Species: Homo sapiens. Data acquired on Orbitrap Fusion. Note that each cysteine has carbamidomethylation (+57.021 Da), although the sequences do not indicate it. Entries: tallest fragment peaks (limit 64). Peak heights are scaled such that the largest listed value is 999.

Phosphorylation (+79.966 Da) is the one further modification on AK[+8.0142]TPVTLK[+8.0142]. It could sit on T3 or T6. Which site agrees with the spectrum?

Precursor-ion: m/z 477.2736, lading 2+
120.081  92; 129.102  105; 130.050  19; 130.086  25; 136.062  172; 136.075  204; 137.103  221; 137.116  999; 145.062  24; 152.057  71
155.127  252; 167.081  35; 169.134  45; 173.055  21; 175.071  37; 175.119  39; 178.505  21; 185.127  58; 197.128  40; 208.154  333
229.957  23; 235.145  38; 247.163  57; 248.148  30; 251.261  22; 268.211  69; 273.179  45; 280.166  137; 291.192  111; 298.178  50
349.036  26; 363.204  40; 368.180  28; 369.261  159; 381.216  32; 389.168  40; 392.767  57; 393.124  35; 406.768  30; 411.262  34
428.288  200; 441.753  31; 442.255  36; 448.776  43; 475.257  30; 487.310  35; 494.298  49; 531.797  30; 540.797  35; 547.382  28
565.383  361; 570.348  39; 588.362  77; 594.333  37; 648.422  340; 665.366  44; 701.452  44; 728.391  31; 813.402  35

The observation of y3 at 369.261, b3 at 389.168 and y5 at 565.383 is consistent with T3 and inconsistent with T6. The modification resides on T3; written in full, AK[+8.0142]T[+79.9663]PVTLK[+8.0142].

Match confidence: confident
Fragment assignments:
  137.116 y1-H2O
  155.127 y1
  169.134 int. PV-CO
  197.128 int. PV
  208.154 b2
  268.211 y2
  280.166 int. PVT-H2O
  291.192 b3-H3PO4
  298.178 int. PVT
  369.261 y3
  389.168 b3
  392.767 y7-H3PO4^2+
  411.262 int. PVTL
  428.288 precursor-H3PO4^2+
  441.753 y7^2+
  487.310 b5-H3PO4
  565.383 y5
  588.362 b6-H3PO4
  648.422 y6-H3PO4
  728.391 y6-H2O